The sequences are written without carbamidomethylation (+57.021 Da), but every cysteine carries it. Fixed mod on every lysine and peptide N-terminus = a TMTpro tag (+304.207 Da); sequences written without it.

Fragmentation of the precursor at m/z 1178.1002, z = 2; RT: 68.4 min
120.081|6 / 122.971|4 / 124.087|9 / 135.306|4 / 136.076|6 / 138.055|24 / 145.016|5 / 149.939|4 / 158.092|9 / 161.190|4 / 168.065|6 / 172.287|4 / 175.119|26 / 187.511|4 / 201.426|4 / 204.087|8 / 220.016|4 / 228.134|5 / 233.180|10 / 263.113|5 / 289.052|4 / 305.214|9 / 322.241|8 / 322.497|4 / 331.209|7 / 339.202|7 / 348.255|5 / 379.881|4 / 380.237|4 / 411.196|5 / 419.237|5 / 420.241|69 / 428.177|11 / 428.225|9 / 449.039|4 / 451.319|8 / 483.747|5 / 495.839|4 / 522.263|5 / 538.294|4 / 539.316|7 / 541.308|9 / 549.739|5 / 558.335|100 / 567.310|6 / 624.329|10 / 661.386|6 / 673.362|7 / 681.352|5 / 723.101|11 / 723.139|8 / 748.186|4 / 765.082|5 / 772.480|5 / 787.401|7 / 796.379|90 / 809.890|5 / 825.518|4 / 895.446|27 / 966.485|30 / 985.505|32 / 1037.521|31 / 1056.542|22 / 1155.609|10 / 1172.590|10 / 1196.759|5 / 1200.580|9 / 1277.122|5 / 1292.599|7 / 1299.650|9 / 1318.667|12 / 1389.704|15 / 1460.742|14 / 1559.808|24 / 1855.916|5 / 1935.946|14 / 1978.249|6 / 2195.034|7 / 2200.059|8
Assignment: DFGGDVAAYVAPTNDLNGVR
Probability correct: 99%
PTMs: only the fixed ones
Elemental formula: C97[13C]7H160N26[15N]2O34
Calculated mass: 2354.1827 Da
Intensity explained: 71%
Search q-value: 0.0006
Measured neutral mass: 2354.186 Da
Residues whose order the peaks leave open: P12-T13, L16-N17, G18-V19
Explained peaks:
120.081: imm(F)
136.076: imm(Y)
158.092: y(1)-NH3
175.119: y(1)
228.134: int(LN)
305.214: tag ion
331.209: y(3)
420.241: b(1)
428.177: int(PTND)
428.225: y(4)-NH3
539.316: a(2)
541.308: y(5)-NH3
558.335: y(5)
567.310: b(2)
624.329: b(3)
673.362: y(6)
681.352: b(4)
787.401: y(7)
796.379: b(5)
895.446: b(6)
966.485: b(7)
985.505: y(9)
1037.521: b(8)
1056.542: y(10)
1155.609: y(11)
1172.590: a(9)
1200.580: b(9)
1299.650: b(10)
1318.667: y(12)
1389.704: y(13)
1460.742: y(14)
1559.808: y(15)
1935.946: y(19)

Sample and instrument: Taxon: Rattus norvegicus. Sample conditions: material: whole brain. The peptides come from proteins digested with trypsin. Measured on Orbitrap Fusion (HCD).